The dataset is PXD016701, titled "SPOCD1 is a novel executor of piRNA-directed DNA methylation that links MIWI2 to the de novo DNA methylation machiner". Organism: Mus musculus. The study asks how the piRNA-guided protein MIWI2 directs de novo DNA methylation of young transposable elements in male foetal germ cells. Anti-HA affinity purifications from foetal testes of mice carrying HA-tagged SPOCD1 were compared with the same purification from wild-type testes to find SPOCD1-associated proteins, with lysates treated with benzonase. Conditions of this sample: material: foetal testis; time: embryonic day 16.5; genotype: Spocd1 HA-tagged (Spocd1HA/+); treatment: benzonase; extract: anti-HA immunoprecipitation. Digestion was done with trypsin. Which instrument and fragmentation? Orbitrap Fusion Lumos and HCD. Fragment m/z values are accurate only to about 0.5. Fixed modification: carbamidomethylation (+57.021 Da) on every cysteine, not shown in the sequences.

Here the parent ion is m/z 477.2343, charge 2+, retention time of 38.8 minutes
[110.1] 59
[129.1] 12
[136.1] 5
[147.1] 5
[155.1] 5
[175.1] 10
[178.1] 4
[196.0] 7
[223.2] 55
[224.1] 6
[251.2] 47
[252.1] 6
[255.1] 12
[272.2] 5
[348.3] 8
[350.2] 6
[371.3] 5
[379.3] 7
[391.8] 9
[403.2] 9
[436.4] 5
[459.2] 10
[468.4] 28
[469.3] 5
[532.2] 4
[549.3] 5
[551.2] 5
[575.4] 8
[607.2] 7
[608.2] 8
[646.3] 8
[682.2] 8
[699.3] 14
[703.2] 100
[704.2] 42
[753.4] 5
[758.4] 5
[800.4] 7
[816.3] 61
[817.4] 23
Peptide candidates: {"HLGNEMPR": "99%"}
Mods: none; Chemical formula: C39H64N14O12S; Precursor mass error: -0.9 ppm; Intensity explained: 65%; Cleavages seen: 7 of 7; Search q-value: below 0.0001; From protein: Steroidogenic factor 1 (Nr5a1, P33242); Location: 442-449; Organism: Mus musculus; Neutral mass: 952.454 Da; Residues whose order the peaks leave open: none
Fragment annotation: y1 +R (175.1); y2 +P (272.2); y3 +M (403.2); y4 +E (532.2); y5 +N (646.3); y6 +G (703.2); y7 +L (816.3); b2 +HL (251.2); b5 +GNE (551.2); b6 +M (682.2); y2-17 (255.1); a2 (223.2); prec-18^2 (468.4); y6 M+1 (704.2); y7 M+1 (817.4)